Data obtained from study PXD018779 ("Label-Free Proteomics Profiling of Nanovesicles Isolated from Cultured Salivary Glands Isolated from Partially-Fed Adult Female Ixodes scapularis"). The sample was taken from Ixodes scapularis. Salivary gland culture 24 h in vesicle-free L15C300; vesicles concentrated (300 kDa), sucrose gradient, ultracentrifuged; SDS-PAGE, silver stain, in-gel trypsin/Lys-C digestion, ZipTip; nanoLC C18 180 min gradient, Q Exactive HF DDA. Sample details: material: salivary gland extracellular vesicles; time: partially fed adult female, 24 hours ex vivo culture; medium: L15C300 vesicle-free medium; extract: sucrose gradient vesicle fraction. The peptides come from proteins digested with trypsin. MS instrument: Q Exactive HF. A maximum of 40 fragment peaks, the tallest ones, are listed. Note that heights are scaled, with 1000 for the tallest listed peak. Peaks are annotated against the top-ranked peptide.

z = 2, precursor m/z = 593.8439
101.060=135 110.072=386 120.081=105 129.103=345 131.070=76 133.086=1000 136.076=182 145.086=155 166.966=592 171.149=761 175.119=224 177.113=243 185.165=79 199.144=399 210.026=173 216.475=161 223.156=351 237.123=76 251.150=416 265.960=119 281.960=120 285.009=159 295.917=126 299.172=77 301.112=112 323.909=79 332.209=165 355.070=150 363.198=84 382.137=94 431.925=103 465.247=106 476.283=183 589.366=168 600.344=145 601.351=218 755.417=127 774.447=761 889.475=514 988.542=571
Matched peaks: 175.12 -> y1 +R, 363.20 -> y3 +TS, 476.28 -> y4 +I, 589.37 -> y5 +L, 774.45 -> y7 +GQ, 889.48 -> y8 +D, 988.54 -> y9 +V, 199.14 -> b2 +VV, 171.15 -> a2, 299.17 -> int GQL, 301.11 -> int DGQ
Hits:
1. VVVDGQLITSR | near certain
Mods: none
Monoisotopic mass: 1185.6717 Da
Cleavages seen: 7 of 10
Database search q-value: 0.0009
Order taken from the database: G5-Q6, T9-S10